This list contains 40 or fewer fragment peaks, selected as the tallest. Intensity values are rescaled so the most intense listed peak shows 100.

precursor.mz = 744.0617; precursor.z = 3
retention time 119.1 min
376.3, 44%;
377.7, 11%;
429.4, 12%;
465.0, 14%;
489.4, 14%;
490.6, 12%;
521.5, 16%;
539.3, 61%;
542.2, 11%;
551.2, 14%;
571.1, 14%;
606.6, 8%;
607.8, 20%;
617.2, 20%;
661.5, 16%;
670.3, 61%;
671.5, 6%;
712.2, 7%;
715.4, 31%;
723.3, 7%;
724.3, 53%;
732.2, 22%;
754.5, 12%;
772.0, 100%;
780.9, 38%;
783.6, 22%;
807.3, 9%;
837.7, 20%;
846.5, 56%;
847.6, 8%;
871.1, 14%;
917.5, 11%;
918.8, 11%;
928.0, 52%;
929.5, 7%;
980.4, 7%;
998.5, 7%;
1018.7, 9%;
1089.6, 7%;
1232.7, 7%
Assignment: [TMT6plex]-VDGQ[Deamidated]ASETTLNTLMYK[TMT6plex]
Match probability: 80%
Alternatives: none of these (20%)
Measured neutral mass: 2229.163 Da
Peak assignments: 376.3 (y1), 521.5 (y2-H2O), 539.3 (y2), 551.2 (b9-H2O(2+)), 607.8 (b10-H2O(2+)), 617.2 (b10(2+)), 670.3 (y3), 671.5 (y3 isotope), 715.4 (b12-H2O(2+)), 724.3 (b12(2+)), 772.0 (b13-H2O(2+)), 780.9 (b13(2+)), 783.6 (y4), 837.7 (b14-H2O(2+)), 846.5 (b14(2+)), 917.5 (b7), 928.0 (b15(2+)), 980.4 (y6-H2O), 998.5 (y6), 1018.7 (b8), 1232.7 (b10)

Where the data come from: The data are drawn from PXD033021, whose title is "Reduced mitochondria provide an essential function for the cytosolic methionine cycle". Species sampled: Paratrimastix pyriformis. The sample: material: cells; tmt channels: differential centrifugation subcellular fractions (LOPIT). The proteins underwent trypsin digestion. Mass spectrometer Orbitrap Fusion, fragmentation CID. The fragment scans are low resolution (about ±0.5 m/z).